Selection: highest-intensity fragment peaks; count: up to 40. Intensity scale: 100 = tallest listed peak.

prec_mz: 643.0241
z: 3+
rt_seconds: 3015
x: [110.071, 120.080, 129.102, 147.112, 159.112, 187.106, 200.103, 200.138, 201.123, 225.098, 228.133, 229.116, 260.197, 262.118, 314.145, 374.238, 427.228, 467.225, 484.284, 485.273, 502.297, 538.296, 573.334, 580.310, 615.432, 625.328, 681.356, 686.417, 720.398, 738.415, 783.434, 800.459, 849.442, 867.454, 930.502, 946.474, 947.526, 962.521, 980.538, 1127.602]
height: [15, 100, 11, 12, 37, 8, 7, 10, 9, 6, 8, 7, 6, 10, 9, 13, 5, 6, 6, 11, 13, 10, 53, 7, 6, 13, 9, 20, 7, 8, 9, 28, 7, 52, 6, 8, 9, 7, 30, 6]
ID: SVTLHSLELFNLAQNLK
Confidence: confident, 99%
Modified residues: none | Calculated mass: 1926.0575 Da | Mass error: -3.6 ppm | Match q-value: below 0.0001 | Measured neutral mass: 1926.050 Da
Labelled peaks: {"Imm-H": 110.071, "Imm-F": 120.080, "y1-H2O": 129.102, "y1": 147.112, "a2": 159.112, "b2": 187.106, "int(AQ)": 200.103, "int(NL-CO)": 200.138, "int(VT)": 201.123, "int(HS)": 225.098, "int(NL)": 228.133, "y2": 260.197, "int(FN)": 262.118, "int(AQN)": 314.145, "y3": 374.238, "int(NLAQ)": 427.228, "int(HSLE)": 467.225, "y4-H2O": 484.284, "y4-NH3": 485.273, "y4": 502.297, "b5": 538.296, "y5": 573.334, "b6": 625.328, "y6": 686.417, "b7-H2O": 720.398, "b7": 738.415, "y7-NH3": 783.434, "y7": 800.459, "b8-H2O": 849.442, "b8": 867.454, "y8-NH3": 930.502, "y8": 947.526, "b9-H2O": 962.521, "b9": 980.538, "b10": 1127.602}

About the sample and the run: The protease here was trypsin. Instrument: Orbitrap Exploris 480 (fragmentation by HCD).